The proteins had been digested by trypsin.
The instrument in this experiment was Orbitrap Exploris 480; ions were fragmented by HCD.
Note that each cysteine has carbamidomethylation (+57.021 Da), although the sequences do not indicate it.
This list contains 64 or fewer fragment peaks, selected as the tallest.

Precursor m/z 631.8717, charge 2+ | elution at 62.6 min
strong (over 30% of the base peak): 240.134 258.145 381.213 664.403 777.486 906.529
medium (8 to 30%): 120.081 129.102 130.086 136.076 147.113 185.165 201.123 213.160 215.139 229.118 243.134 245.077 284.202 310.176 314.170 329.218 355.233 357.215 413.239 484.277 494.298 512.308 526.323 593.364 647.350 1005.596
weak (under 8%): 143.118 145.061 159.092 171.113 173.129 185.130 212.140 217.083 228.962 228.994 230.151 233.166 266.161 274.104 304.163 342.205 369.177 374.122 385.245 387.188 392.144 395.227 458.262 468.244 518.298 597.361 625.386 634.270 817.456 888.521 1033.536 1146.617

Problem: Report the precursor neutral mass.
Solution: The calculation (m/z − 1.00728) × 2 returns 1261.729 Da.

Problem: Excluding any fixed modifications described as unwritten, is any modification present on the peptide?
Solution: The answer is no.

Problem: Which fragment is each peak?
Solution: y1 +K = 147.113 | y2 +Y = 310.176 | y3 +A = 381.213 | y4 +I = 494.298 | y5 +V = 593.364 | y6 +A = 664.403 | y7 +I = 777.486 | y8 +E = 906.529 | y9 +V = 1005.596 | b2 +GS = 145.061 | b3 +L = 258.145 | b4 +V = 357.215 | y1-H2O = 129.102 | y1-NH3 = 130.086 | y8-H2O = 888.521 | b3-H2O = 240.134 | b5-H2O = 468.244 | a3 = 230.151 | a4 = 329.218 | int(AV-CO) = 143.118 | int(AV) = 171.113 | int(SL-CO) = 173.129 | int(IA) = 185.130 | int(LV-CO) = 185.165 | int(SL) = 201.123 | int(LV) = 213.160 | int(EI-CO) = 215.139 | int(VE) = 229.118 | int(EI) = 243.134 | int(EIA) = 314.170 | int(LVE) = 342.205 | int(AVIA) = 355.233 | int(VEIA) = 413.239 | imm Y = 136.076

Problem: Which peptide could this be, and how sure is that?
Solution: GSLVEIAVIAYK
Confidence: firm, 99%

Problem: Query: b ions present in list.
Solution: b2, b3 and b4.

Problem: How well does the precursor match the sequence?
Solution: The expected m/z is 631.8714, making the error +0.5 ppm.